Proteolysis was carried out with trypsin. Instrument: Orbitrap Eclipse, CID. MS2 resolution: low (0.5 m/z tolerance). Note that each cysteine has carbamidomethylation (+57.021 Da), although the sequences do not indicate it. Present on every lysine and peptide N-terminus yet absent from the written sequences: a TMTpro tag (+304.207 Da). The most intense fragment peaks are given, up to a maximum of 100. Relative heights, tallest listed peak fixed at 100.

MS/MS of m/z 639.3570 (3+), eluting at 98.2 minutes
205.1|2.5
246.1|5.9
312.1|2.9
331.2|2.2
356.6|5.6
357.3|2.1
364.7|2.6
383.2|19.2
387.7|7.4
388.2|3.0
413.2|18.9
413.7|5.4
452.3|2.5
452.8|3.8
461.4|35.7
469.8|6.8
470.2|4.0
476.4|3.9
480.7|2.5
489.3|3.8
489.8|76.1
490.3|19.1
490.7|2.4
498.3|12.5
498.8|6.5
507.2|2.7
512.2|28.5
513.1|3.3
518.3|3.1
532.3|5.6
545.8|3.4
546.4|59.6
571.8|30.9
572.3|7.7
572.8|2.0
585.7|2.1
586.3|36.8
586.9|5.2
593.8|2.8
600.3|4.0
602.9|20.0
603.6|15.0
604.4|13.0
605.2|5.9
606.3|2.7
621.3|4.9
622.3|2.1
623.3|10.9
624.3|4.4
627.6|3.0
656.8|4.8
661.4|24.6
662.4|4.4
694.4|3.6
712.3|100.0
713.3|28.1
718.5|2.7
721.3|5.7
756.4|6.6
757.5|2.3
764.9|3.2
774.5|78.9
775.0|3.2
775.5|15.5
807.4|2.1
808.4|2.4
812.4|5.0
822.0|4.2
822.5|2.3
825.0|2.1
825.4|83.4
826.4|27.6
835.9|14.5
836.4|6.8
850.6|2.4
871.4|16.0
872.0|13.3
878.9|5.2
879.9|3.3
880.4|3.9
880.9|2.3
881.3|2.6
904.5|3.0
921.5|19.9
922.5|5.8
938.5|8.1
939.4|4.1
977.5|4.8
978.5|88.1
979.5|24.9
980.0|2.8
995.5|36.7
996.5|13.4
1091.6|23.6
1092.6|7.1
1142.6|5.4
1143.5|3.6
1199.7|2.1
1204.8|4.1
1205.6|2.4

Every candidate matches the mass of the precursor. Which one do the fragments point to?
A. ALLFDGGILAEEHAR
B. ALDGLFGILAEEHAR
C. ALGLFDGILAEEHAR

Choice B (ALDGLFGILAEEHAR).

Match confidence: secure
Explained peaks:
y2 246.1
y3 383.2
y7++ 413.2
a2 461.4
y8++ 469.8
b7++ 489.8
y9++ 498.3
y4 512.2
y4 13C 513.1
b8++ 546.4
y10++ 571.8
b3-H2O 586.3
b9++ 602.9
y5-H2O 623.3
b4 661.4
b4 13C 662.4
y6 712.3
y6 13C 713.3
b5-H2O 756.4
b5-H2O 13C 757.5
b5 774.5
y7 825.4
y7 13C 826.4
b13++ 835.9
b14++ 871.4
b6 921.5
b6 13C 922.5
y8 938.5
y8 13C 939.4
b7 978.5
b7 13C 979.5
y9 995.5
y9 13C 996.5
b8 1091.6
b8 13C 1092.6
y10 1142.6
y10 13C 1143.5
b9 1204.8
b9 13C 1205.6